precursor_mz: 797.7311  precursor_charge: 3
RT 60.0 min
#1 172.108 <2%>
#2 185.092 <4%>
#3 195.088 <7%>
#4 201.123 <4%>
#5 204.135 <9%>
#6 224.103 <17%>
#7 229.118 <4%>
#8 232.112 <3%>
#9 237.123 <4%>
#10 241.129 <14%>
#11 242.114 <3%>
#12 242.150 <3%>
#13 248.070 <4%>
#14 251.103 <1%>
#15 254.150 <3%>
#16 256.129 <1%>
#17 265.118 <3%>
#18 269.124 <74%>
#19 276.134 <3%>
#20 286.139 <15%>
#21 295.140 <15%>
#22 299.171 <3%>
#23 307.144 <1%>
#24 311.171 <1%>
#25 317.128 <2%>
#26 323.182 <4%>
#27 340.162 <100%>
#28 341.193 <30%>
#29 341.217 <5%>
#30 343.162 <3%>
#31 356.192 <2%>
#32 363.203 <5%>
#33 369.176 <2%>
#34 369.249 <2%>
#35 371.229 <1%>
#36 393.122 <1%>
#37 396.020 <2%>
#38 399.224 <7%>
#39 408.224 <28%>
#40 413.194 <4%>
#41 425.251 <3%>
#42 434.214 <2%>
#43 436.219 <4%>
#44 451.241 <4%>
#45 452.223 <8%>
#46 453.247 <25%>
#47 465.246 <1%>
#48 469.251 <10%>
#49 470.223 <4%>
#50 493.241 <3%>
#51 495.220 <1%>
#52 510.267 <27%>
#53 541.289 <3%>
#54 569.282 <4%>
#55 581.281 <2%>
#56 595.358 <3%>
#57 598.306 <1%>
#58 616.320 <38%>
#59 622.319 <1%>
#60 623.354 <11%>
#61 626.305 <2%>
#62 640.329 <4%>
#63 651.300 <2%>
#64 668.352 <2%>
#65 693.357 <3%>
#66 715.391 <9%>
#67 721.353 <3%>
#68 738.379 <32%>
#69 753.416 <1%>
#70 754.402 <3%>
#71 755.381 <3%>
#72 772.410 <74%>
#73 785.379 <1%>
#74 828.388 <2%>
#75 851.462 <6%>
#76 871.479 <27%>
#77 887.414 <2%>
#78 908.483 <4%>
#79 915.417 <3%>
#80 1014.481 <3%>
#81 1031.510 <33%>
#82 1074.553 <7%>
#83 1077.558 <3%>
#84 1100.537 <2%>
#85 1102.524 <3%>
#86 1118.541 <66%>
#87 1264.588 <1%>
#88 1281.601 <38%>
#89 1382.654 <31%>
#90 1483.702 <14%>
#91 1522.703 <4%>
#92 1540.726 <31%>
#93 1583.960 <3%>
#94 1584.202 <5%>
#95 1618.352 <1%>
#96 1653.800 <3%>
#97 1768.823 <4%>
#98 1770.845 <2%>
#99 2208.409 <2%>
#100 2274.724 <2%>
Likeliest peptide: (+57.02)-PNAIGIDLGTTYSC(+57.02)VGVFQHGK
Confidence in the match: moderate, 70%
Precursor neutral mass: 2390.171 Da
Fragment matches: {"195.09": "internal HG", "201.12": "internal ID-CO", "204.14": "y2", "229.12": "internal ID", "237.12": "internal TY-CO", "241.13": "a2", "242.15": "internal AIG", "248.07": "internal SC(+57.02)", "251.10": "internal YS", "265.12": "internal TY", "269.12": "b2", "276.13": "internal FQ", "286.14": "internal GID", "299.17": "internal NAI", "317.13": "internal C(+57.02)VG", "323.18": "y3-H2O", "340.16": "b3", "341.19": "y3", "356.19": "internal NAIG", "399.22": "internal IGID", "413.19": "internal FQH", "425.25": "a4", "436.22": "b4-NH3", "451.24": "y4-H2O", "452.22": "y4-NH3", "453.25": "b4", "469.25": "y4", "493.24": "b5-NH3", "510.27": "b5", "595.36": "a6", "616.32": "y5", "623.35": "b6", "715.39": "y6", "721.35": "b7-NH3", "738.38": "b7", "755.38": "y7-NH3", "772.41": "y7", "851.46": "b8", "871.48": "y8", "908.48": "b9", "1014.48": "y9-NH3", "1031.51": "y9", "1100.54": "y10-H2O", "1118.54": "y10", "1264.59": "y11-NH3", "1281.60": "y11", "1382.65": "y12", "1483.70": "y13", "1522.70": "y14-H2O", "1540.73": "y14", "1653.80": "y15", "1768.82": "y16"}

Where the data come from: Sampled organism(s): Schistosoma mansoni. Conditions of this sample: material: esophageal fragment; time: adult, 45 days after mouse infection. Proteins were digested with trypsin.